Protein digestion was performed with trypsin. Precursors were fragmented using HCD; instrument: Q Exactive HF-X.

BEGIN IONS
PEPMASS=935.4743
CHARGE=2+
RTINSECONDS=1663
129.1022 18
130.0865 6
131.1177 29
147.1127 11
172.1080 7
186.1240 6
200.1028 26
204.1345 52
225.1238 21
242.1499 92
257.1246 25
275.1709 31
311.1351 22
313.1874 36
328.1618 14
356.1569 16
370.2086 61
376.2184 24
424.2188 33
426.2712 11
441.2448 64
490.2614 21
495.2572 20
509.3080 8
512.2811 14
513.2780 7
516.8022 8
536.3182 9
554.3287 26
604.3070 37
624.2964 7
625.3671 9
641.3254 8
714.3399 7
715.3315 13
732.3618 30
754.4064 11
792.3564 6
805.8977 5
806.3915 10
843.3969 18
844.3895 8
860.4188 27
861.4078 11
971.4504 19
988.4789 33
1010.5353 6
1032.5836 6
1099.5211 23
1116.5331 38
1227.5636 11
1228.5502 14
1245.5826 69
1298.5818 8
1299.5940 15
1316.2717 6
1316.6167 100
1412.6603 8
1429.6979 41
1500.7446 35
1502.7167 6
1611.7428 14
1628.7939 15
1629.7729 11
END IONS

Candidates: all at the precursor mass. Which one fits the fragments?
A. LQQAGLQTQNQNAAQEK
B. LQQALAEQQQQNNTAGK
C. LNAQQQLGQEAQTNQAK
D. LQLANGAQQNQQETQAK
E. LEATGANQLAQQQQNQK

Pick B, LQQALAEQQQQNNTAGK.

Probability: 0.99
Ion assignments:
m/z 1316.6167: y12
m/z 242.1499: b2
m/z 1245.5826: y11
m/z 441.2448: b4
m/z 370.2086: b3
m/z 204.1345: y2
m/z 1429.6979: y13
m/z 1116.5331: y10
m/z 604.3070: y6
m/z 313.1874: int. QAL
m/z 1500.7446: y14
m/z 988.4789: y9
m/z 424.2188: b4-NH3
m/z 275.1709: y3
m/z 732.3618: y7
m/z 860.4188: y8
m/z 554.3287: b5
m/z 200.1028: int. QA
m/z 257.1246: int. QQ
m/z 376.2184: y4
m/z 1099.5211: y10-NH3
m/z 490.2614: y5
m/z 225.1238: b2-NH3
m/z 971.4504: y9-NH3
m/z 843.3969: y8-NH3
m/z 129.1022: y1-H2O
m/z 1628.7939: y15
m/z 1299.5940: y12-NH3
m/z 1228.5502: y11-NH3
m/z 328.1618: int. QQA
m/z 715.3315: y7-NH3
m/z 754.4064: b7
m/z 1227.5636: y11-H2O
m/z 147.1127: y1
m/z 806.3915: y15-NH3 2+
m/z 536.3182: b5-H2O
m/z 625.3671: b6
m/z 1412.6603: y13-NH3
m/z 172.1080: int. QA-CO
m/z 186.1240: y2-H2O
m/z 130.0865: y1-NH3
m/z 1010.5353: b9
m/z 805.8977: y15-H2O 2+